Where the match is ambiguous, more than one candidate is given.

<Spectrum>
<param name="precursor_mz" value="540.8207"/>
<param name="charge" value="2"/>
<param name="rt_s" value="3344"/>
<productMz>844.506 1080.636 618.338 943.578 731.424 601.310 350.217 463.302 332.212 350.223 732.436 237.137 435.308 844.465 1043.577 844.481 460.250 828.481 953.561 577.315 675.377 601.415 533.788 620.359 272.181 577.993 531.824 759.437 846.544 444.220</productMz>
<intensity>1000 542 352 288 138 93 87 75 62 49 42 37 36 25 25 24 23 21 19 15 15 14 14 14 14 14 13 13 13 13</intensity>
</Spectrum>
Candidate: HVLLPQAFR
Conf.: secure
Monoisotopic mass: 1079.6240 Da; Share of listed intensity explained: 89%; Bonds covered: 5 of 8; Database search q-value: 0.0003; Residues the ladder does not order: P5-A7, F8-R9
Matched peaks:
* 618.338 = y5+
* 731.424 = y6+ +L
* 844.506 = y7+ +L
* 943.578 = y8+ +V
* 237.137 = b2+ +HV
* 350.217 = b3+ +L
* 463.302 = b4+ +L
* 759.437 = b7+ +PQA
* 601.310 = y5-NH3+
* 332.212 = b3-H2O+
* 435.308 = a4+
* 531.824 = parent-H2O++
* 1080.636 = parent+

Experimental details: The peptides result from digestion with trypsin. Instrument: timsTOF HT.